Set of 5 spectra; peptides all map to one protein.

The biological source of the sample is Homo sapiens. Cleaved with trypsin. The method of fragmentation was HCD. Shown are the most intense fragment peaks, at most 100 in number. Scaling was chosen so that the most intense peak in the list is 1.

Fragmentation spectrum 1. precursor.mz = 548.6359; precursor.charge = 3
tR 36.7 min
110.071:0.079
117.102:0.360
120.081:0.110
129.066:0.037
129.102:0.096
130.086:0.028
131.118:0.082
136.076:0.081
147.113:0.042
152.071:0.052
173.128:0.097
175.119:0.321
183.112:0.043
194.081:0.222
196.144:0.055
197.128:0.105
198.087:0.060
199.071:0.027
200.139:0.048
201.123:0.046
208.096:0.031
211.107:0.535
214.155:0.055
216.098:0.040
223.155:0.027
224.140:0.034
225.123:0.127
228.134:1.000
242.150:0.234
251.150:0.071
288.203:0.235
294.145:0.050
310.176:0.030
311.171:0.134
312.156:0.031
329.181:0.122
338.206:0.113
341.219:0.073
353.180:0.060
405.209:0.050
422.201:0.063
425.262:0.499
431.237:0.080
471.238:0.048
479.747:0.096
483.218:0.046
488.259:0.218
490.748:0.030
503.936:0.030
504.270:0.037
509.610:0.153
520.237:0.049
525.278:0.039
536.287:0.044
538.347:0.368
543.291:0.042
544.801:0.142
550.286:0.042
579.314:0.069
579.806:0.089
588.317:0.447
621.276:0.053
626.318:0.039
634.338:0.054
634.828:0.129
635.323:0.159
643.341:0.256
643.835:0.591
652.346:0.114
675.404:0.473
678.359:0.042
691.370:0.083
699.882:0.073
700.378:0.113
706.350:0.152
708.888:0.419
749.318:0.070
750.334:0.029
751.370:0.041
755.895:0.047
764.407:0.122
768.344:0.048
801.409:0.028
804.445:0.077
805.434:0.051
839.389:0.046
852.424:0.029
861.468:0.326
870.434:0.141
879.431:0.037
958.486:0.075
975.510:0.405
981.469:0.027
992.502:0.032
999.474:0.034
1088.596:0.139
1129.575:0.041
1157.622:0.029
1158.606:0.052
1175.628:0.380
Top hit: VQIQSLNGEHLHIR
Estimated probability: 99%
Fragment ions:
110.07: immonium H
173.13: SL-CO internal
175.12: y1
183.11: SL-H2O internal
198.09: QS-H2O internal
200.14: a2
201.12: SL internal
211.11: b2-NH3
214.16: QI-CO internal
216.10: QS internal
223.16: HL-CO internal
228.13: b2
242.15: QI internal
251.15: HL internal
288.20: y2
311.17: IQS-H2O internal
329.18: IQS internal
338.21: y5++
341.22: b3
425.26: y3
431.24: y7++
479.75: y8-NH3++
488.26: y8++
536.29: y9-NH3++
538.35: y4
544.80: y9++
579.31: y10-H2O++
579.81: y10-NH3++
588.32: y10++
643.34: y11-H2O++
643.84: y11-NH3++
652.35: y11++
675.40: y5
699.88: y12-H2O++
700.38: y12-NH3++
708.89: y12++
764.41: y13-NH3++
804.45: y6
861.47: y7
958.49: y8-NH3
975.51: y8
1088.60: y9
1157.62: y10-H2O
1158.61: y10-NH3
1175.63: y10

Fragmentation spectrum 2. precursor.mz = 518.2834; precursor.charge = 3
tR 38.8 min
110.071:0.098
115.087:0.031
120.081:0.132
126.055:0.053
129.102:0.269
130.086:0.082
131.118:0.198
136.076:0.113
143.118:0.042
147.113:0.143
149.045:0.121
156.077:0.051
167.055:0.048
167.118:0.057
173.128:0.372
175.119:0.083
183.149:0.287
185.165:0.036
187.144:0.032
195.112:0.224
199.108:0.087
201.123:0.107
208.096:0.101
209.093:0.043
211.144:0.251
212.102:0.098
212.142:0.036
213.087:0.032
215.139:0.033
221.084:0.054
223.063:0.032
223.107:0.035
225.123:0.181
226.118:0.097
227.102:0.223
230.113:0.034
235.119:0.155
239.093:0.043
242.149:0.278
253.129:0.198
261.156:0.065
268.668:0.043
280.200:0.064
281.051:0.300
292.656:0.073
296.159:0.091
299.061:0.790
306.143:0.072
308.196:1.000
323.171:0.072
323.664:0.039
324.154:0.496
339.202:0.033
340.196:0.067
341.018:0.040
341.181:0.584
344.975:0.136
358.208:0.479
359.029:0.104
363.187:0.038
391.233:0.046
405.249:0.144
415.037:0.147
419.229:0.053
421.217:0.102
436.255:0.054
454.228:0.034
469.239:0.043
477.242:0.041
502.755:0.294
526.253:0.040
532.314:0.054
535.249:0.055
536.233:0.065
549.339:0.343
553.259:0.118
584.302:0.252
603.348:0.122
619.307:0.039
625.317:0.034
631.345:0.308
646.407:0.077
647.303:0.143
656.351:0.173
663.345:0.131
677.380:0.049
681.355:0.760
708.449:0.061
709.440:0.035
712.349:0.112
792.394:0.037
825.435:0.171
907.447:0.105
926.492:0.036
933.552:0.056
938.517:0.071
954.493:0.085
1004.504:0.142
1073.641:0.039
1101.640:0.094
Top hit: LQPPLPPEPPEPNK
Estimated probability: 99%
Fragment ions:
129.10: y1-H2O
130.09: y1-NH3
147.11: y1
225.12: b2-NH3
242.15: b2
261.16: y2
292.66: y5++
306.14: PPE-H2O internal
308.20: PPL internal
323.17: QPP internal
324.15: PPE internal
339.20: b3
340.20: y3-H2O
341.18: y6++
358.21: y3
405.25: PPLP internal
419.23: b4-NH3
436.26: b4
454.23: y8++
469.24: y4-H2O
502.76: y9++
532.31: b5-NH3
535.25: PPEPN internal
549.34: b5
584.30: y5
631.35: PPLPPE internal
647.30: PPEPPE internal
656.35: y12++
663.35: y6-H2O
681.36: y6
792.39: y7-H2O
907.45: y8
1004.50: y9

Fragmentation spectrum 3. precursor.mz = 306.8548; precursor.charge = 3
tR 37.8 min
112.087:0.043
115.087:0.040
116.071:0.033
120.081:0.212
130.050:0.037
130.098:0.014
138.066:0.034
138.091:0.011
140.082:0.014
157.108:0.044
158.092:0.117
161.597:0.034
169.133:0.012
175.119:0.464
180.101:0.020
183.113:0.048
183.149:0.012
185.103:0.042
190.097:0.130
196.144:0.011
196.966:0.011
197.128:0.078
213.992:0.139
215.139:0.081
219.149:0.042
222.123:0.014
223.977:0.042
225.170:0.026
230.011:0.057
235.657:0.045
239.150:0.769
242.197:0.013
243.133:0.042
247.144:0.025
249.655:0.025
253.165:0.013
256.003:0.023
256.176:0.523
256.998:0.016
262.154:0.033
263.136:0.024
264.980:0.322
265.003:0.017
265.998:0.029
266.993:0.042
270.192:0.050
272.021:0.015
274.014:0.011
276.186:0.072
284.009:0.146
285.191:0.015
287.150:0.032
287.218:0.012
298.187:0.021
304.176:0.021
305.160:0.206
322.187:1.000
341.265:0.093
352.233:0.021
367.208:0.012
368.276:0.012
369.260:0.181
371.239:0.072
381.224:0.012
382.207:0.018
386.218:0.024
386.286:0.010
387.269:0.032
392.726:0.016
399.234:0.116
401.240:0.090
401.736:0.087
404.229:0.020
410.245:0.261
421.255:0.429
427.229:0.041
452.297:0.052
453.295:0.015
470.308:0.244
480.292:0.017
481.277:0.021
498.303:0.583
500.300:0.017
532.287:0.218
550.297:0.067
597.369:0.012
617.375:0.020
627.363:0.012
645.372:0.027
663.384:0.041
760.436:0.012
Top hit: VRLEVFR
Estimated probability: 99%
Fragment ions:
112.09: immonium R-NH3
120.08: b2-NH3++
157.11: y1-H2O
158.09: y1-NH3
161.60: y2++
175.12: y1
215.14: LE-CO internal
219.15: VF-CO internal
239.15: b2-NH3
242.20: RL-CO internal
243.13: LE internal
247.14: VF internal
249.66: b4++
256.18: b2
270.19: RL internal
304.18: y2-H2O
305.16: y2-NH3
322.19: y2
341.27: a3
352.23: b3-NH3
369.26: b3
381.22: RLE-H2O internal
399.23: RLE internal
401.24: y6-H2O++
404.23: y3-NH3
410.25: y6++
421.26: y3
470.31: a4
480.29: b4-H2O
481.28: b4-NH3
498.30: b4
532.29: y4-H2O
550.30: y4
597.37: b5
645.37: y5-H2O
663.38: y5

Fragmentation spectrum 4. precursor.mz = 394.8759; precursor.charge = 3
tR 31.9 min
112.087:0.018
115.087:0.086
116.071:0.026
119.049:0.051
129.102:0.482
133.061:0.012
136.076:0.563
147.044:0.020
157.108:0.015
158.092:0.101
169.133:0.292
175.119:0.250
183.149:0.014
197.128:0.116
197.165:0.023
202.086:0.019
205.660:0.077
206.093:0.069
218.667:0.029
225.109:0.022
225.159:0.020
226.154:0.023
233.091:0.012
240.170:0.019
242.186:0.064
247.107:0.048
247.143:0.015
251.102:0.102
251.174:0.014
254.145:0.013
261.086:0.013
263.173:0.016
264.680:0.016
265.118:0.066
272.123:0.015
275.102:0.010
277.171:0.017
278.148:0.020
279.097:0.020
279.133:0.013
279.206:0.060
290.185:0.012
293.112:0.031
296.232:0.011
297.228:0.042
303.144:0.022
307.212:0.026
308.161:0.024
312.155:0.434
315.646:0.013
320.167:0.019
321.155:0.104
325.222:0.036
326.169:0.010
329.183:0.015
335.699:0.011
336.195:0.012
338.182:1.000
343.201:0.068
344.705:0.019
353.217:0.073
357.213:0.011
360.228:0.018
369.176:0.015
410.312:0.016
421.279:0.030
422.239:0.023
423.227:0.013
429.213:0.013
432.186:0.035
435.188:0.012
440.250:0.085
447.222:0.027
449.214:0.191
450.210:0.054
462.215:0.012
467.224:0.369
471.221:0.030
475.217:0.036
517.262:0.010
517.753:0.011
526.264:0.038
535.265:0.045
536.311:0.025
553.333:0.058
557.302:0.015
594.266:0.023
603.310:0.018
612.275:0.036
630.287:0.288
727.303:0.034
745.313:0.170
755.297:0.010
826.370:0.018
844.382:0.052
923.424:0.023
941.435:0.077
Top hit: LKPVDYEYR
Estimated probability: 99%
Fragment ions:
112.09: immonium R-NH3
136.08: immonium Y
157.11: y1-H2O
158.09: y1-NH3
169.13: PV-CO internal
175.12: y1
197.13: PV internal
225.11: y3-H2O++
225.16: b2-NH3
226.15: KP internal
242.19: b2
251.10: DY-CO internal
265.12: YE-CO internal
275.10: YE-H2O internal
277.17: b5++
279.10: DY internal
293.11: YE internal
312.16: PVD internal
315.65: y4++
321.16: y2-NH3
325.22: KPV internal
338.18: y2
421.28: b4-NH3
423.23: b7++
440.25: KPVD internal
449.21: y3-H2O
462.22: y7-H2O++
467.22: y3
471.22: y7++
475.22: PVDY internal
526.26: y8-H2O++
535.27: y8++
536.31: b5-NH3
553.33: b5
612.28: y4-H2O
630.29: y4
727.30: y5-H2O
745.31: y5
826.37: y6-H2O
844.38: y6
923.42: y7-H2O
941.44: y7

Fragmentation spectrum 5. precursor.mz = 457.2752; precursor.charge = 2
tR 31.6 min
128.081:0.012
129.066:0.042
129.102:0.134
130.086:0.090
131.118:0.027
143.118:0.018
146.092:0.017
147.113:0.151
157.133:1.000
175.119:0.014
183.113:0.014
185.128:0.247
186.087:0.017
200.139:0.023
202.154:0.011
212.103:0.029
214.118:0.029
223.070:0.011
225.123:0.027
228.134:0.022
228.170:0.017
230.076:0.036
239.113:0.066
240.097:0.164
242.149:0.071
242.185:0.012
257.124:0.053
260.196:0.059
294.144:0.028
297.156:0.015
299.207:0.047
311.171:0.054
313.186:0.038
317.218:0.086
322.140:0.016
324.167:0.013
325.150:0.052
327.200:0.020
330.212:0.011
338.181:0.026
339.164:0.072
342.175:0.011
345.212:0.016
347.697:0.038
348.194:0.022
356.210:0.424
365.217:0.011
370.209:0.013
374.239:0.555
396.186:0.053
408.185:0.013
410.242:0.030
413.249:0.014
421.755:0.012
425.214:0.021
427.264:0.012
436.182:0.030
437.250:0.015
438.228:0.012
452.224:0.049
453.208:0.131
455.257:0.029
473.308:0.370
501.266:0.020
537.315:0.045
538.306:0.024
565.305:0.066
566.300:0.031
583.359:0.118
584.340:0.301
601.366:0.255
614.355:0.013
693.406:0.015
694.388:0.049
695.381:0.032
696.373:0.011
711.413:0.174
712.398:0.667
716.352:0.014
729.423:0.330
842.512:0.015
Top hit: ALQQVGGLK
Estimated probability: 99%
Fragment ions:
129.10: y1-H2O
130.09: y1-NH3
147.11: y1
157.13: a2
185.13: b2
200.14: QV-CO internal
214.12: VGG internal
228.13: QV internal
242.15: LQ internal
242.19: y2-H2O
257.12: QQ internal
260.20: y2
299.21: y3-H2O
313.19: b3
317.22: y3
327.20: VGGL internal
342.18: QVGG internal
365.22: y7++
370.21: LQQ internal
374.24: y4
413.25: y8-NH3++
421.76: y8++
473.31: y5
584.34: y6-NH3
601.37: y6
712.40: y7-NH3
729.42: y7
842.51: y8

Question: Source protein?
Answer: Mitogen-activated protein kinase kinase kinase 14 (MAP3K14, Q99558).

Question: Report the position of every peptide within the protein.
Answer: LKPVDYEYR (386-394), VRLEVFR (431-437), ALQQVGGLK (654-662), LQPPLPPEPPEPNK (713-726), VQIQSLNGEHLHIR (863-876).

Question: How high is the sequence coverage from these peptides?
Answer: Of the 947 residues in the protein, the peptides cover 53, or 6%.